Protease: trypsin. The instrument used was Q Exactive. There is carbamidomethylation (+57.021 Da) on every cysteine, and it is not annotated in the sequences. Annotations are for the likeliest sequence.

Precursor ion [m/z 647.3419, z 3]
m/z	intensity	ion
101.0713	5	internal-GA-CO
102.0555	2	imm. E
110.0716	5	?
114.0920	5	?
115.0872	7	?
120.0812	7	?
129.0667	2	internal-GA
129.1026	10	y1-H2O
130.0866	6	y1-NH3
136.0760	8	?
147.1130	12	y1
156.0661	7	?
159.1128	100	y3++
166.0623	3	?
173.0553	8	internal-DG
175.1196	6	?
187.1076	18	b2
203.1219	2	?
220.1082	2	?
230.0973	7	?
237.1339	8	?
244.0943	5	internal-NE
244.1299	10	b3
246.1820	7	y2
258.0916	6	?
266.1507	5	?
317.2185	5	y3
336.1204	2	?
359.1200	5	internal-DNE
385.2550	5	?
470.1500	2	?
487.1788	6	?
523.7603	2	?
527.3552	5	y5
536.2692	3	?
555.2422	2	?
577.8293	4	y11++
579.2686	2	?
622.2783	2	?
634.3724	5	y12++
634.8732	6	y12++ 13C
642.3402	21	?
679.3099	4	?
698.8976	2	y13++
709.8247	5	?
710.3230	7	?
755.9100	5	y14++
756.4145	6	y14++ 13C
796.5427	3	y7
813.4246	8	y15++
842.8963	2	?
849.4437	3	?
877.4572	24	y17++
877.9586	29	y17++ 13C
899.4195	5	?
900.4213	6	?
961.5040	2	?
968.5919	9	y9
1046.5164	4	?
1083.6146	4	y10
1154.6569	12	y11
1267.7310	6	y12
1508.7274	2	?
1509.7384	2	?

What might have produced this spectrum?
  SVGADNEIADGDRLPLAVK | secure, 99%

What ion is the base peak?
m/z 159.1128 corresponds to y3++, i.e. the last 3 residues (AVK), charge 2+.

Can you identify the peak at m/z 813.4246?
m/z 813.4246 = y15++; the last 15 residues (DNEIADGDRLPLAVK), charge 2+.

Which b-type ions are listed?
b2 and b3.